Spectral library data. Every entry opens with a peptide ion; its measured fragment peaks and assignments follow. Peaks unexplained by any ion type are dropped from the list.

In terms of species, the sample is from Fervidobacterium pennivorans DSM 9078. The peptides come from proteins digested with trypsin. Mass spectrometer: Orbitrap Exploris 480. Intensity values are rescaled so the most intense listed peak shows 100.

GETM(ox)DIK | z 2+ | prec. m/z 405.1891
<pre>
129.10	90 y1-H2O
130.09	44 y1-NH3
147.11	100 y1
159.08	58 a2
187.07	26 b2
242.18	6 y2-H2O
260.20	42 y2
270.11	3 b3-H2O
364.12	17 TM(ox)D internal
375.22	9 y3
376.15	2 M(ox)DI internal
458.26	4 y4-CH4SO
522.26	9 y4
559.31	24 y5-CH4SO
623.31	28 y5
</pre>
Reliability: 0.99

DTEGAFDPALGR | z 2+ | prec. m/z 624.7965
<pre>
120.08	17 immonium F
129.07	2 GA internal
169.06	2 EG-H2O internal
169.10	2 PA internal
175.12	6 y1
187.07	5 EG internal
189.09	19 a2
191.12	2 AF-CO internal
199.07	24 b2-H2O
203.10	2 TE-CO internal
213.09	3 DP internal
217.08	14 b2
219.11	1 AF internal
231.10	4 TE internal
232.14	8 y2
240.10	1 EGA-H2O internal
258.11	3 EGA internal
263.10	3 FD internal
276.13	1 GAF internal
282.18	1 PAL internal
288.12	2 TEG internal
328.11	10 b3-H2O
334.14	1 AFD internal
345.22	2 y3
346.12	2 b3
385.13	4 b4-H2O
391.16	1 GAFD internal
397.21	2 DPAL internal
403.14	5 b4
416.26	2 y4
456.17	4 b5-H2O
474.18	3 b5
496.29	3 y5-NH3
513.31	100 y5
628.34	13 y6
775.41	24 y7
846.45	9 y8
903.47	30 y9
1032.51	9 y10
</pre>
Reliability: 0.99

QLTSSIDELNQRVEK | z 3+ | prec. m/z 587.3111
<pre>
129.10	100 y1-H2O
130.09	40 y1-NH3
147.11	69 y1
214.15	92 a2
224.14	32 b2-H2O
225.12	27 b2-NH3
242.15	31 b2
258.15	24 y2-H2O
276.16	16 y2
325.19	12 b3-H2O
326.17	36 b3-NH3
443.76	18 y7^2
508.28	32 y8^2
531.33	16 y4
565.79	50 y9^2
581.31	49 precursor-H2O^3
622.34	35 y10^2
659.38	26 y5
665.85	63 y11^2
709.37	66 y12^2
727.36	37 b7-H2O
751.38	11 y13-NH3^2
756.39	23 y6-NH3
759.89	66 y13^2
773.43	90 y6
798.40	13 b14-H2O^2
816.43	11 y14^2
856.41	37 b8-H2O
886.51	49 y7
1015.55	39 y8
1113.56	17 y9-NH3
1130.58	84 y9
1243.65	14 y10
1330.70	12 y11
</pre>
Reliability: 0.99